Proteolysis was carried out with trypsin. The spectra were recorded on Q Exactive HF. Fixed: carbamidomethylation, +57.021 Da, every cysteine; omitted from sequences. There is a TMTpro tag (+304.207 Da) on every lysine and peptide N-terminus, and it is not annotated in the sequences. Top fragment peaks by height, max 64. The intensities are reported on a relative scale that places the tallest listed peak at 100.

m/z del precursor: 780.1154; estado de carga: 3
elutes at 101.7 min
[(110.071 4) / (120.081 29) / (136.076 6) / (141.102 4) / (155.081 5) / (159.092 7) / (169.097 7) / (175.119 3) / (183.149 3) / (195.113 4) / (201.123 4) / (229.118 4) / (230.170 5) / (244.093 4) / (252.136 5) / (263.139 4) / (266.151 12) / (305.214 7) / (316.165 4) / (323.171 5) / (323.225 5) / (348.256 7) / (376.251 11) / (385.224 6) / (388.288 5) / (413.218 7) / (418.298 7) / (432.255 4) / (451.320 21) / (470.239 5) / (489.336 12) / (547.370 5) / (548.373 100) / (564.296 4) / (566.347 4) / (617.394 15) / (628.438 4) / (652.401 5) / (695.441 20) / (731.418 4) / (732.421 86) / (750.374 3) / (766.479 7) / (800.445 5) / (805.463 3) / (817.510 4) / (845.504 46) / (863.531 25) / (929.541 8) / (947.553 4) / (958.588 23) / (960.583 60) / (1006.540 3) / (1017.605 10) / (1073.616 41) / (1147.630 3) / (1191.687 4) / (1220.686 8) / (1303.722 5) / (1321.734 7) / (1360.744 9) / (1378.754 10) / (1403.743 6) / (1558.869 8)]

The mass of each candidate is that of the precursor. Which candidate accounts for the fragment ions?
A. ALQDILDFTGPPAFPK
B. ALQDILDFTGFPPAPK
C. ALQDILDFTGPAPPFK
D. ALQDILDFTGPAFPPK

A, sequence ALQDILDFTGPPAFPK. Looking at matched b and y ions, we get 17 for A, 14 for B, 15 for C and 15 for D.

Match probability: 99%
Matched peaks: 451.320 = y1, 548.373 = y2, 695.441 = y3, 766.479 = y4, 863.531 = y5, 960.583 = y6, 1017.605 = y7, 376.251 = b1, 489.336 = b2, 617.394 = b3, 732.421 = b4, 845.504 = b5, 958.588 = b6, 1073.616 = b7, 1220.686 = b8, 1321.734 = b9, 1378.754 = b10, 1303.722 = b9-H2O, 1360.744 = b10-H2O, 348.256 = a1, 817.510 = a5, 141.102 = internal PA-CO, 155.081 = internal GP, 169.097 = internal PA, 195.113 = internal PP, 201.123 = internal DI-CO, 229.118 = internal DI, 244.093 = internal QD, 252.136 = internal GPP, 266.151 = internal PPA, 316.165 = internal PAF, 323.171 = internal GPPA, 413.218 = internal PPAF, 120.081 = F immonium, 305.214 = whole tag